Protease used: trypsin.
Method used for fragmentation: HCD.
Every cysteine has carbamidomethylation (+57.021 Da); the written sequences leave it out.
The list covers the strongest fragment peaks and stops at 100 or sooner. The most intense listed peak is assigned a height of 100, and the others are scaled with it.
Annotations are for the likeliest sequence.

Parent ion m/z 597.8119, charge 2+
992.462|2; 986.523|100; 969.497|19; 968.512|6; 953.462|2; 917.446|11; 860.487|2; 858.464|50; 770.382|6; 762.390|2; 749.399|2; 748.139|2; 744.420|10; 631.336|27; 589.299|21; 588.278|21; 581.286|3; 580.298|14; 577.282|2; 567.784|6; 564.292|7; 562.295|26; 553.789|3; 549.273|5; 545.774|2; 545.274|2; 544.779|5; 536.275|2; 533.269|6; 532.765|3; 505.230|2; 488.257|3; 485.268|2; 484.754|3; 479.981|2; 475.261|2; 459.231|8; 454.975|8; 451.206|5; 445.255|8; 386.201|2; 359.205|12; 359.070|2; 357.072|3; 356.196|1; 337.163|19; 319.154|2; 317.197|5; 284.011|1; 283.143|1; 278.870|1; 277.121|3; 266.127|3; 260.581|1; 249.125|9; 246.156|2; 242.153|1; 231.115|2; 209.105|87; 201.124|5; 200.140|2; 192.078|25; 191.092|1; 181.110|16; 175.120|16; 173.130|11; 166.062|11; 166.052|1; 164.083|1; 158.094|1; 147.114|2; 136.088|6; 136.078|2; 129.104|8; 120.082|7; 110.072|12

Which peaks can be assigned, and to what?
175.12 is y1+ +R | 246.16 is y2+ +A | 317.20 is y3+ +A | 445.26 is y4+ +Q | 631.34 is y5+ +W | 744.42 is y6+ +L | 858.46 is y7+ +N | 986.52 is y8+ +Q | 562.30 is y9++ +H | 209.11 is b2+ +AH | 337.16 is b3+ +Q | 451.21 is b4+ +N | 564.29 is b5+ +L | 158.09 is y1-NH3+ | 969.50 is y8-NH3+ | 191.09 is b2-H2O+ | 319.15 is b3-H2O+ | 181.11 is a2+ | 589.30 is precursor-NH3++ | 266.13 is int(HQ) | 356.20 is int(QNL) | 110.07 is imm. H

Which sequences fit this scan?
#1 AHQNLWQAAR (high, 99%)